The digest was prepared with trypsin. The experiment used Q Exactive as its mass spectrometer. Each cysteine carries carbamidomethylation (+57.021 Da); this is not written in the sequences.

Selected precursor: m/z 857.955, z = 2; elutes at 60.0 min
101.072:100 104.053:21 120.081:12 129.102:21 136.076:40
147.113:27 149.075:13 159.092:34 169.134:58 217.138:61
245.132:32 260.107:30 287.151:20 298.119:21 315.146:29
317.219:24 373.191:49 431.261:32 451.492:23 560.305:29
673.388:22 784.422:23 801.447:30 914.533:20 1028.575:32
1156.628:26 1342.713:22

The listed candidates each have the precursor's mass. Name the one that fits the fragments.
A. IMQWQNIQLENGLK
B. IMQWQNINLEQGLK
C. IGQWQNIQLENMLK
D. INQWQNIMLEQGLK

The peptide is IMQWQNIQLENGLK (A).

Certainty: 0.99
Peak identities: [(101.07, "immonium Q"), (104.05, "immonium M"), (129.10, "y1-H2O"), (147.11, "y1"), (159.09, "immonium W"), (217.14, "a2"), (245.13, "b2"), (260.11, "int(MQ)"), (287.15, "int(QW-CO)"), (315.15, "int(QW)"), (317.22, "y3"), (373.19, "b3"), (431.26, "y4"), (560.31, "y5"), (673.39, "y6"), (784.42, "y7-NH3"), (801.45, "y7"), (914.53, "y8"), (1028.58, "y9"), (1156.63, "y10"), (1342.71, "y11")]